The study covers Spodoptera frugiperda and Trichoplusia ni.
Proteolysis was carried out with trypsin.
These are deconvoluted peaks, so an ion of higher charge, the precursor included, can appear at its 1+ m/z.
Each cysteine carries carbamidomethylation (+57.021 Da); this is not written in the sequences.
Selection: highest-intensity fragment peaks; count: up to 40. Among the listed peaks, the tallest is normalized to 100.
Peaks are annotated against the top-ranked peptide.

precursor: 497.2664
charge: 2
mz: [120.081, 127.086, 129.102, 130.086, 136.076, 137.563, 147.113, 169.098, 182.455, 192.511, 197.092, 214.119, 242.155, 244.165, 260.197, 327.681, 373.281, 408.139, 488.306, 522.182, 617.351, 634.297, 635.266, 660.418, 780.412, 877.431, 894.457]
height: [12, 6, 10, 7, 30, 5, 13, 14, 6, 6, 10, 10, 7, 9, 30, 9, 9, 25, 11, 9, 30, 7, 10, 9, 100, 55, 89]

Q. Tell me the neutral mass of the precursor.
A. Taking the proton mass 1.00728 off the m/z and then multiplying by 2 gives 992.518 Da.

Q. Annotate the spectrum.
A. y1 +K (147.113) | y2 +L (260.197) | y3 +I (373.281) | y4 +D (488.306) | y5 +E (617.351) | y6 +Y (780.412) | y7 +N (894.457) | b2 +VN (214.119) | y1-H2O (129.102) | y1-NH3 (130.086) | y7-NH3 (877.431) | b2-NH3 (197.092) | int(YED) (408.139) | int(NYED) (522.182) | imm. Y (136.076)

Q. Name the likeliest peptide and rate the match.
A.
1) VNYEDILK (0.99)

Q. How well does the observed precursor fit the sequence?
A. Calculated m/z 497.2662 implies an error of +0.4 ppm.

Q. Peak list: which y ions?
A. y1, y2, y3, y4, y5, y6 and y7.